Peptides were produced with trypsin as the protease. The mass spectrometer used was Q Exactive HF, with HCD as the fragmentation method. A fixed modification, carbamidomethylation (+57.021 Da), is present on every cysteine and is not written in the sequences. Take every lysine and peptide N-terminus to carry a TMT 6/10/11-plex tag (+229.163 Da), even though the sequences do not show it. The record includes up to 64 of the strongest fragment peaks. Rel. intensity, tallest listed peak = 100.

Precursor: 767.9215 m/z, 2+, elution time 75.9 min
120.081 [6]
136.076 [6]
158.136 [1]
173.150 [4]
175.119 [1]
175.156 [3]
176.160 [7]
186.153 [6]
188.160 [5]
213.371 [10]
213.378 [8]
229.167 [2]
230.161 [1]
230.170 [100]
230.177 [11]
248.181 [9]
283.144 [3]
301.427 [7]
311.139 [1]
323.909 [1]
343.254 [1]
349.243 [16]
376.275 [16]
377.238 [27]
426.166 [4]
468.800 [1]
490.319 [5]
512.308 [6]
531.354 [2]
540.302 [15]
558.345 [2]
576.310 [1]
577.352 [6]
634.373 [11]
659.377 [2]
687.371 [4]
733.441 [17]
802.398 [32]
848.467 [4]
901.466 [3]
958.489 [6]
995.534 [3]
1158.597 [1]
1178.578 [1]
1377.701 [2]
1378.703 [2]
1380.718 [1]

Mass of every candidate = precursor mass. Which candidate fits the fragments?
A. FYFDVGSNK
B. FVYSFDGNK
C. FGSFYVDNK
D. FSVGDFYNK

Candidate A, FYFDVGSNK. Matched ions (b and y): 14 for A, 4 for B, 4 for C and 4 for D.

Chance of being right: 99%
Annotated peaks: immonium F at 120.081, immonium Y at 136.076, intact tag at 230.170, int. YF-CO at 283.144, int. YF at 311.139, a1 at 349.243, y1 at 376.275, b1 at 377.238, int. YFD at 426.166, y2 at 490.319, a2 at 512.308, b2 at 540.302, y3 at 577.352, y4 at 634.373, a3 at 659.377, b3 at 687.371, y5 at 733.441, b4 at 802.398, y6 at 848.467, b5 at 901.466, b6 at 958.489, y7 at 995.534, y8 at 1158.597